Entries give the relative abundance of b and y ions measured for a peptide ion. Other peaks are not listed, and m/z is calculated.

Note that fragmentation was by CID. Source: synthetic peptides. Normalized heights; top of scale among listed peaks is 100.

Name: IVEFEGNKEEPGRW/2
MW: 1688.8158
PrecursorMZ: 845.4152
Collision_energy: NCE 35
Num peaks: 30
342.20 5 b3+
361.20 2 y2+
418.22 1 y3+
489.27 5 b4+
508.25 2 y8++
515.27 100 y4+
536.76 3 y9++
588.28 3 b10++
601.28 4 y10++
618.31 7 b5+
636.81 4 b11++
644.32 32 y5+
665.32 3 b12++
675.33 49 b6+
739.34 55 y12++
743.37 31 b13++
773.36 34 y6+
788.87 22 y13++
789.38 19 b7+
901.45 15 y7+
917.47 5 b8+
1015.50 9 y8+
1046.52 27 b9+
1072.52 46 y9+
1175.56 63 b10+
1201.56 19 y10+
1272.61 2 b11+
1329.63 4 b12+
1348.63 13 y11+
1477.67 9 y12+

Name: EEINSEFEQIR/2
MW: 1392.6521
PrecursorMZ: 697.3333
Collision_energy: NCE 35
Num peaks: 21
259.09 10 b2+
288.20 13 y2+
372.18 5 b3+
416.26 47 y3+
454.73 1 y7++
486.22 4 b4+
511.75 21 y8++
545.30 59 y4+
568.29 48 y9++
573.25 8 b5+
632.81 3 y10++
692.37 100 y5+
702.29 2 b6+
821.42 43 y6+
849.36 8 b7+
908.45 59 y7+
978.41 10 b8+
1022.49 54 y8+
1106.46 9 b9+
1135.57 19 y9+
1219.55 14 b10+

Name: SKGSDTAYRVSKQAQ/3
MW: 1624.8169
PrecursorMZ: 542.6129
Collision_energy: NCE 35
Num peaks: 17
216.13 4 b2+
474.27 2 y4+
475.21 3 b5+
483.74 2 b9++
490.27 6 y8++
533.27 17 b10++
576.26 8 b6+
576.79 7 b11++
633.83 5 y11++
640.83 2 b12++
647.30 1 b7+
660.37 3 y6+
677.34 14 y12++
704.86 2 b13++
705.85 100 y13++
740.38 7 b14++
1065.53 1 b10+